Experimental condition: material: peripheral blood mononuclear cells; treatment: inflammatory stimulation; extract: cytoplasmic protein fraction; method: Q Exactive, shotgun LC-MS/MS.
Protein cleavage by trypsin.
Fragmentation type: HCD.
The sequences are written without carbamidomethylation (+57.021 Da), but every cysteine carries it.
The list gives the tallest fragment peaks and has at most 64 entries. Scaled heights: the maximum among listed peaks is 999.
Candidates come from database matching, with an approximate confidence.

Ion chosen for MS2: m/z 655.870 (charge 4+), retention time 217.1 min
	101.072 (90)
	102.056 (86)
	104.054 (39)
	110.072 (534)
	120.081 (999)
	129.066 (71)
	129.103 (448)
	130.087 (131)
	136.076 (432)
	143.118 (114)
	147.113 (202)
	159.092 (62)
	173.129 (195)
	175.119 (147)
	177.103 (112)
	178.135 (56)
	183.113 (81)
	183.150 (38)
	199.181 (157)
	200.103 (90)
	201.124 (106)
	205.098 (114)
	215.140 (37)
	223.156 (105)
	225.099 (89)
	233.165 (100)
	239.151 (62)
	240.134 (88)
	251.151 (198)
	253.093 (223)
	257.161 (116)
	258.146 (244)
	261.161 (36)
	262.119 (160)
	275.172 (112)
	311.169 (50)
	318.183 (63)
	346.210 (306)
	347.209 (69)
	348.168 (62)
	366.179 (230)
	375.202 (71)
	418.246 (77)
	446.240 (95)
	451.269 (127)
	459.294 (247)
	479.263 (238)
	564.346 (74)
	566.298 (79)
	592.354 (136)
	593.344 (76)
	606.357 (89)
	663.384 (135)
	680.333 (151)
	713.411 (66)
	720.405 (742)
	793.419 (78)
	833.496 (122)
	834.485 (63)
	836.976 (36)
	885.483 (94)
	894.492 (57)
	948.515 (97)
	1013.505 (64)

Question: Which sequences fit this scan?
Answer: LLDHLQLDKVHLFGASLGGFLAQK (almost certain)

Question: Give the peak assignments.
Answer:
* 101.072 = immonium Q
* 110.072 = immonium H
* 120.081 = immonium F
* 129.066 = internal GA
* 129.103 = y1-H2O
* 130.087 = y1-NH3
* 147.113 = y1
* 173.129 = internal SL-CO
* 177.103 = internal FG-CO
* 183.113 = internal SL-H2O
* 199.181 = a2
* 200.103 = internal AQ
* 201.124 = internal SL
* 205.098 = internal FG
* 223.156 = internal HL-CO
* 225.099 = internal DH-CO
* 233.165 = internal LF-CO
* 240.134 = b4²⁺
* 251.151 = internal HL
* 253.093 = internal DH
* 257.161 = y2-H2O
* 258.146 = y2-NH3
* 261.161 = internal LF
* 262.119 = internal GGF
* 275.172 = y2
* 318.183 = internal LFG
* 346.210 = y3
* 366.179 = internal LDH
* 375.202 = internal LGGF
* 451.269 = a4
* 459.294 = y4
* 479.263 = b4
* 592.354 = b5
* 606.357 = y5
* 663.384 = y6
* 713.411 = b12²⁺
* 720.405 = b6
* 833.496 = b7
* 836.976 = y16²⁺
* 885.483 = b16-H2O²⁺
* 894.492 = b16²⁺
* 948.515 = b8

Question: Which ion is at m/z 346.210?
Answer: m/z 346.210 is due to y3, that is, the last 3 residues (AQK), charge 1+.

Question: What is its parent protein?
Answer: Maspardin (SPG21, Q9NZD8), residues 94 to 117.

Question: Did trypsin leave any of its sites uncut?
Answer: 1 (after K9).

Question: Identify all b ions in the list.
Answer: b4, b5, b6, b7, b8, b12 and b16.